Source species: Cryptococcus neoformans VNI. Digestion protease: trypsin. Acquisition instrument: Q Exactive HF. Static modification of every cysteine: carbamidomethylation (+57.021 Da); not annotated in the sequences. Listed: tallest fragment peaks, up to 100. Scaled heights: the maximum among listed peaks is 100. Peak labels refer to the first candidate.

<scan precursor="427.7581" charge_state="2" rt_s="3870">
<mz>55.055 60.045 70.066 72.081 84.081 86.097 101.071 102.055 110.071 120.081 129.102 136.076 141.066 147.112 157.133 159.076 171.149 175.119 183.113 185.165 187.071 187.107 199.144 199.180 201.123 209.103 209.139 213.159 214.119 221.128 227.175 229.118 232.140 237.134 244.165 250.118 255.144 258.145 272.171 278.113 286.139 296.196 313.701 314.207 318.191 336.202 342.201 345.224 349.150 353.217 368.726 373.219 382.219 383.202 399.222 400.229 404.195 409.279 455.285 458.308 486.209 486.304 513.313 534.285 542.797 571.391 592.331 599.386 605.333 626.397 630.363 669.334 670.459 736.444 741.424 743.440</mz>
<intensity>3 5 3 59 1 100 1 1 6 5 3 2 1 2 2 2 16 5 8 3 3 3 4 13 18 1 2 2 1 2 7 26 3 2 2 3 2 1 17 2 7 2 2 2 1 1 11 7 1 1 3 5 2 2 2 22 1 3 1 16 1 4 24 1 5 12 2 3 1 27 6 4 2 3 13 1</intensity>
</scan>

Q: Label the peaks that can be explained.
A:
* 175.12 = y1
* 272.17 = y2
* 400.23 = y3
* 513.31 = y4
* 626.40 = y5
* 313.70 = y5^2
* 741.42 = y6
* 229.12 = b2
* 342.20 = b3
* 455.29 = b4
* 255.14 = y2-NH3
* 382.22 = y3-H2O
* 383.20 = y3-NH3
* 201.12 = a2
* 314.21 = a3
* 199.18 = int. LL-CO
* 227.18 = int. LL
* 70.07 = imm P
* 86.10 = imm L/I
* 101.07 = imm Q

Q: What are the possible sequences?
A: LDLLQPR
Probability correct: 0.99
Likely also present: VVNYAHLLPTR (3+), giving b2 199.14, y3 373.22, y4 486.30, y5 599.39, y6 736.44